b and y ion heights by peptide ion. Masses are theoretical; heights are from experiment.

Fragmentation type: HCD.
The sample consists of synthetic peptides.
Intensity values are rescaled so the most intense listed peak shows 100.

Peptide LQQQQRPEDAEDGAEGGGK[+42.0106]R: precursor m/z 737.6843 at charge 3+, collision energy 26
175.119|2 = y1; 242.150|38 = b2; 370.208|9 = b3
391.717|4 = b6++; 402.246|4 = y3; 444.712|2 = y9++
459.267|8 = y4; 498.267|3 = b4; 504.765|3 = b8++
516.289|48 = y5; 562.278|6 = b9++; 597.797|8 = b10++
626.326|4 = b5; 645.331|37 = y6; 662.318|12 = b11++
715.313|14 = y14++; 716.369|12 = y7; 719.831|21 = b12++
748.342|12 = b13++; 773.390|29 = y8; 782.427|13 = b6
783.861|13 = b14++; 793.364|20 = y15++; 848.382|15 = b15++
857.393|19 = y16++; 876.893|2 = b16++; 888.417|25 = y9
921.422|32 = y17++; 985.452|100 = y18++; 1017.460|8 = y10
1049.481|4 = y19++; 1088.497|6 = y11; 1123.549|3 = b9
1194.586|1 = b10; 1203.524|3 = y12; 1323.629|3 = b11
1429.619|2 = y14; 1438.656|2 = b12

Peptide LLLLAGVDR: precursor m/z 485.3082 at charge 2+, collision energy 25
175.119|4 = y1; 227.175|100 = b2; 290.146|2 = y2
315.682|1 = y6++; 340.259|49 = b3; 372.224|16 = y7++
389.214|3 = y3; 428.766|3 = y8++; 446.236|49 = y4
453.344|9 = b4; 517.273|83 = y5; 524.381|7 = b5
630.357|60 = y6; 743.441|88 = y7; 856.525|6 = y8

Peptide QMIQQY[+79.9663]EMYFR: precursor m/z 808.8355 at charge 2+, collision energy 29
175.119|51 = y1; 260.106|65 = b2; 322.187|59 = y2
373.190|37 = b3; 485.251|48 = y3; 616.291|30 = y4
622.744|26 = y8++; 679.286|12 = y9++; 745.334|37 = y5
988.363|100 = y6; 1116.422|76 = y7; 1357.565|82 = y9
1488.605|9 = y10